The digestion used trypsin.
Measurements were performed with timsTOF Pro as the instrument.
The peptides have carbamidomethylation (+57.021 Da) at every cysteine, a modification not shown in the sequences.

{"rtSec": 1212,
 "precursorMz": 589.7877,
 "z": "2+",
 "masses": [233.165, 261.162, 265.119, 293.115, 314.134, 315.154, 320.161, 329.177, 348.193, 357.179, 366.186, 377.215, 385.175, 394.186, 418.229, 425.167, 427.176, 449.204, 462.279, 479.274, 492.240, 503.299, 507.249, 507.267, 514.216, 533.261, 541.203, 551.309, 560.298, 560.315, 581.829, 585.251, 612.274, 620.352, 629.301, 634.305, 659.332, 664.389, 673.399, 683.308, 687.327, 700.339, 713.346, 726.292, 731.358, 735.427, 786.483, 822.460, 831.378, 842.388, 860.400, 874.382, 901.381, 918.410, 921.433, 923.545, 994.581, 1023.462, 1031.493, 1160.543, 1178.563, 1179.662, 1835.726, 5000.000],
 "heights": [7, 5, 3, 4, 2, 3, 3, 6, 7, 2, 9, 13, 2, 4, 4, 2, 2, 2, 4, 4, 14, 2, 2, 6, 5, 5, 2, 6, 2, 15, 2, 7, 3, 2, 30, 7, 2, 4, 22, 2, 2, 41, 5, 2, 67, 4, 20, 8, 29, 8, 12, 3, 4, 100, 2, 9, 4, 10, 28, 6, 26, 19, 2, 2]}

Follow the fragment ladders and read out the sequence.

A precursor at m/z 589.7877 with charge 2+ means a neutral mass of 1177.561 Da.

The y series goes from the C-terminus, and its starting value is water plus a proton (19.018):
y(n) 377.215: +358.197 = an unread stretch
y(n) 492.240: +115.025 = D
y(n) 629.301: +137.061 = H
y(n) 700.339: +71.038 = A
y(n) 831.378: +131.039 = M
y(n) 918.410: +87.032 = S
y(n) 1031.493: +113.083 = L/I
From the last y ion up to MH+: 147.08 = F

b ladder as read from the N-terminus, with a proton (1.007) as the base:
b2 261.162: +260.155 = tentatively F + L/I, order unknown
b3 348.193: +87.031 = S
b(n) 687.327: +339.134 = an unread stretch

Putting the steps together: FLSMAHD[358.197]. This is not a full sequence. Each L may be isoleucine.

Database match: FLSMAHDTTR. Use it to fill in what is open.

358.197 = TTR (calculated 358.196)
Calculated mass 1177.555 Da; observed 1177.561 Da.

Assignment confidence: 99%
Fragment ions:
377.215	y3 +TTR
492.240	y4 +D
629.301	y5 +H
315.154	y5++
700.339	y6 +A
831.378	y7 +M
918.410	y8 +S
1031.493	y9 +L
261.162	b2 +FL
348.193	b3 +S
687.327	b6 +MAH
612.274	y5-NH3
683.308	y6-NH3
901.381	y8-NH3
507.249	y9-H2O++
233.165	a2
659.332	a6
1178.563	parent
427.176	int. SMAH